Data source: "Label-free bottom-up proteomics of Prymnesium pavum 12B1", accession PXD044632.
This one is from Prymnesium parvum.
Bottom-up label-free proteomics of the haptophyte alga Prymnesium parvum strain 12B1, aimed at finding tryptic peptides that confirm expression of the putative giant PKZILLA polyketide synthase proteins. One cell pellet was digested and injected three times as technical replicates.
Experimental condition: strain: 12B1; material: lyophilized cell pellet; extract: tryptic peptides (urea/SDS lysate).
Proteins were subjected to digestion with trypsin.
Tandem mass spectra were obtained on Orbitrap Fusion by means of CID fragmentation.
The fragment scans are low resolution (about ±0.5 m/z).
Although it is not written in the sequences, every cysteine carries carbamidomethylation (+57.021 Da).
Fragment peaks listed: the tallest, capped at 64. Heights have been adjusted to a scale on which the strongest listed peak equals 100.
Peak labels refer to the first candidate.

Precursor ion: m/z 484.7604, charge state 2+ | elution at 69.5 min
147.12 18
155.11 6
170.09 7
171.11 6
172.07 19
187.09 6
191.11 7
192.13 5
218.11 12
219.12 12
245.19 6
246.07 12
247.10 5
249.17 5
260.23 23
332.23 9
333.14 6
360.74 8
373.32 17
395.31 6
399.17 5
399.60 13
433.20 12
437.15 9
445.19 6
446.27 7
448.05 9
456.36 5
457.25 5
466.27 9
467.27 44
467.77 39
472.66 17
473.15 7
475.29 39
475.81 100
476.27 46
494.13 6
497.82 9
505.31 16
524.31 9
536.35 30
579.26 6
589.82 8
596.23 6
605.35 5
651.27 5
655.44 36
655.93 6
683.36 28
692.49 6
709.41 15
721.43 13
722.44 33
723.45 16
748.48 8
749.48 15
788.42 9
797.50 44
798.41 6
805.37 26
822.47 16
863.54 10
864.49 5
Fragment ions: 147.12 (y1), 260.23 (y2), 373.32 (y3), 536.35 (y4), 683.36 (y5), 797.50 (y6), 456.36 (y7(2+)), 172.07 (b2), 433.20 (b4), 596.23 (b5), 709.41 (b6), 822.47 (b7), 155.11 (b2-17), 579.26 (b5-17), 692.49 (b6-17), 805.37 (b7-17), 475.81 (precursor-18(2+)), 798.41 (y6 M+1)
Possible peptides:
1. GNNFYIIK - 99%
Modified residues: none
Theoretical neutral mass: 967.5127 Da
Bond coverage: 7 of 7
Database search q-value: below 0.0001
Source protein: cGMP-dependent protein kinase (AB1Y20_003883, A0AB34J666)
Species: Prymnesium parvum
Neutral mass: 967.506 Da
Residues the ladder does not order: none